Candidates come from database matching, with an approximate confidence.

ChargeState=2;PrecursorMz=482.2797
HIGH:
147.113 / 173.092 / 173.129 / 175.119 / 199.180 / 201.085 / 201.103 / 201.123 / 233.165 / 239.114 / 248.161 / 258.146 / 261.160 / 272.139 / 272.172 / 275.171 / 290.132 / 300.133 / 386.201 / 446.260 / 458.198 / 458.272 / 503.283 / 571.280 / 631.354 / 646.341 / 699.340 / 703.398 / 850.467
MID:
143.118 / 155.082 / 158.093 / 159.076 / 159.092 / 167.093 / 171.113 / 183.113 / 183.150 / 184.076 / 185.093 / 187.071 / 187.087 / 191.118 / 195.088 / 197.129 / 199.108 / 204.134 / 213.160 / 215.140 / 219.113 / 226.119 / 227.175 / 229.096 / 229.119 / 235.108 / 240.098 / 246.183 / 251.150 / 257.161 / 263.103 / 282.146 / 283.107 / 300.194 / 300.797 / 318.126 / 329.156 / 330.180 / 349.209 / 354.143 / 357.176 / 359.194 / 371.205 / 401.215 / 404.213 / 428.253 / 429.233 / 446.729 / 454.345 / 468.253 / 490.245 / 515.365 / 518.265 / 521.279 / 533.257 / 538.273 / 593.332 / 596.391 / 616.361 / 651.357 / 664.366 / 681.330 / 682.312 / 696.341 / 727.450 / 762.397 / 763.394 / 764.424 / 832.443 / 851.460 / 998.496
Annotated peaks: y1 at 147.11 | a2 at 233.17 | y2-H2O at 257.16 | y2-NH3 at 258.15 | b2 at 261.16 | y2 at 275.17 | int. SIV at 300.19 | b3-H2O at 330.18 | int. VEQ at 357.18 | y3-H2O at 386.20 | y3 at 404.21 | int. SIVE at 429.23 | y4 at 503.28 | y5 at 616.36 | y6 at 703.40 | y7 at 850.47
Peptide call: IFSIVEQK [0.99]
Elemental formula: C45H74N10O13
Calculated monoisotopic mass: 962.5437 Da
Precursor mass error: +1.2 ppm
Matched intensity: 26%
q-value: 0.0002
Protein match: Histidine--tRNA ligase, cytoplasmic (Hars1, Q4QQV4)
Taxon: Rattus norvegicus
Measured neutral mass: 962.545 Da
Order not fixed by the main ion series: none

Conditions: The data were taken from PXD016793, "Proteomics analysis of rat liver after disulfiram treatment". The sample material stems from Rattus norvegicus. For digestion, trypsin was used. Spectra from Q Exactive, fragmentation method HCD.